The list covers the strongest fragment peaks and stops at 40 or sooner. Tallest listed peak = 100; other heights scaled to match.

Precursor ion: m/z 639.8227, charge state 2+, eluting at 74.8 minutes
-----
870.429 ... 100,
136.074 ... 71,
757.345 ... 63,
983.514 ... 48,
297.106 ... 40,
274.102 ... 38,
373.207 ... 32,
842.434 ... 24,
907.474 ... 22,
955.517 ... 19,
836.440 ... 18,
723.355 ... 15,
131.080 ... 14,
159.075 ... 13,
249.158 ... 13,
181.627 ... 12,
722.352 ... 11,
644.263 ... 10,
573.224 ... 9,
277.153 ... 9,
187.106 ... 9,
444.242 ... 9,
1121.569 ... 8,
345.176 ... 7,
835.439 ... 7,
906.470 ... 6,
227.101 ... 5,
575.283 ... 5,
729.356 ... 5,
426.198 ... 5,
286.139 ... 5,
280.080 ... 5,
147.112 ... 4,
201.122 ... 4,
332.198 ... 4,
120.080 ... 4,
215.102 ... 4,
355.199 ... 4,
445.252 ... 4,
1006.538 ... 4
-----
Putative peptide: SADVAIFMAPEK [firm]
Monoisotopic mass: 1277.6326 Da | Precursor error: -1.3 ppm | Intensity explained: 23% | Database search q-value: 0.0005 | Source protein: (thale cress) hypothetical protein (At3g20680, A0A384KMG1) | Position in protein: 190-201 | Measured neutral mass: 1277.631 Da
Explained peaks: b3 at 274.102, y3 at 373.207, a2 at 131.080, b2 at 159.075, y6 at 722.352, y4 at 444.242, y7 at 835.439, y8 at 906.470, y5 at 575.283, b5-H2O at 426.198, internal-ADV at 286.139, y1 at 147.112, internal-AIF at 332.198, immonium F at 120.080, y3-H2O at 355.199

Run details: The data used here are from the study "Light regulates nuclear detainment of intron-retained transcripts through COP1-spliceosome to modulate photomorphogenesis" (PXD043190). The sample originates from Arabidopsis thaliana. Conditions of this sample: genotype: DCS3 overexpression (HA tag); treatment: immunoprecipitation bait DCS3 (HA tag). Digestion protease: trypsin. Instrument used: Orbitrap Fusion. Fragmentation used: HCD.